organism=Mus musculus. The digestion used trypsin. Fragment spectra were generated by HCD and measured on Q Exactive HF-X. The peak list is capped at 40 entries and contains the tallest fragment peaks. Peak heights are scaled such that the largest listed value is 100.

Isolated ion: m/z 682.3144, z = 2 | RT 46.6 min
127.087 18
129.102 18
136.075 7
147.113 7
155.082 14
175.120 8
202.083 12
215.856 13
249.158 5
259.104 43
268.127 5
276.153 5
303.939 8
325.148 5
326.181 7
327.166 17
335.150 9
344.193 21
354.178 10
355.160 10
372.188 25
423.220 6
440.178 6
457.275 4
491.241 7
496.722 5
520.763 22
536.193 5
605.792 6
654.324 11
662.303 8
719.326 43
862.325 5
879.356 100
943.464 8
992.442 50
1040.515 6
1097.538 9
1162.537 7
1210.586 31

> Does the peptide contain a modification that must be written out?
The answer is yes: carbamidomethylation on C6 and carbamidomethylation on C12.

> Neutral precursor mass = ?
A neutral mass of 1362.614 Da follows from (m/z − 1.00728) × 2.

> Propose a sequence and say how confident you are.
SNGLIC(+57.02)GGNGVC(+57.02)R
Chance of being right: 0.99

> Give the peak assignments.
y1 at 175.12, b2 at 202.08, b3 at 259.10, y2 at 335.15, a4 at 344.19, b4-H2O at 354.18, b4-NH3 at 355.16, b4 at 372.19, y8++ at 440.18, y4 at 491.24, y9++ at 496.72, y6 at 662.30, y7 at 719.33, y8-NH3 at 862.33, y8 at 879.36, y9 at 992.44, y11 at 1162.54

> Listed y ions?
y1, y2, y4, y6, y7, y8, y9 and y11.

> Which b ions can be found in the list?
b2, b3 and b4.

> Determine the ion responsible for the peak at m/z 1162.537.
At m/z 1162.537: y11, corresponding to the last 11 residues (GLICGGNGVCR), charge 1+.

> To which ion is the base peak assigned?
The ion y8 gives the peak at m/z 879.356; it corresponds to the last 8 residues (CGGNGVCR), charge 1+.